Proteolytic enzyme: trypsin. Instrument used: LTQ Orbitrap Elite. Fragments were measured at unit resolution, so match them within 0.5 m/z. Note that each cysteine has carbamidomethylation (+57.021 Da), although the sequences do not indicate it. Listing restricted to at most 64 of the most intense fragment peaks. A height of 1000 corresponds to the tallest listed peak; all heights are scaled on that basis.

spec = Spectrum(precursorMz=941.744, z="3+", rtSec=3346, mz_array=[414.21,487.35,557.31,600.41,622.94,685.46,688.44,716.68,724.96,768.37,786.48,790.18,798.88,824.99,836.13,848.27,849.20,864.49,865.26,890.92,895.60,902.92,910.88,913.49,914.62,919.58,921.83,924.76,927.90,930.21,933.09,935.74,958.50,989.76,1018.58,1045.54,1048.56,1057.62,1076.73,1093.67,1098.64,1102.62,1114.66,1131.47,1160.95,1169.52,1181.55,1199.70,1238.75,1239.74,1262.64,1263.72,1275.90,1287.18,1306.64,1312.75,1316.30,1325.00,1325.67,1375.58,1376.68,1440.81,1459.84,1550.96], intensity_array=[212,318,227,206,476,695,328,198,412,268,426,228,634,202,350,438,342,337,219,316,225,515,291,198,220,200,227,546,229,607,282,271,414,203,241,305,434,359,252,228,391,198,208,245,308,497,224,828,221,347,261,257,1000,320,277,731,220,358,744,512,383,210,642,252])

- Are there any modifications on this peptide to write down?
  No reportable modification.

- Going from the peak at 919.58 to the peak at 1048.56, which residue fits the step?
  With a residue mass of 129.04, glutamate (E) matches the gap of 128.98.

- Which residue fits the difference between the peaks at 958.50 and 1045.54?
  Observed 87.04, residue mass 87.03, matched to serine (S).

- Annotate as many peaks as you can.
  {"487.35": "y_4", "600.41": "y_5", "724.96": "y_14++", "768.37": "b_13++ or y_7-H2O", "786.48": "y_7", "790.18": "b_7", "919.58": "b_8", "935.74": "parent-H2O+++", "958.50": "y_9", "1045.54": "y_10", "1048.56": "b_9", "1076.73": "b_20++", "1102.62": "y_11", "1131.47": "b_10-H2O or y_21-H2O++", "1262.64": "b_11", "1263.72": "b_11 M+1", "1275.90": "b_24++", "1316.30": "b_25-H2O++", "1325.00": "b_25++", "1375.58": "b_12"}

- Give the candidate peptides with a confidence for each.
  APQCSDMEETLICEGGSGDDALNVVR
Assignment confidence: very strong, 99%

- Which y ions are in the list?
  y4, y5, y7, y9, y10, y11 and y14.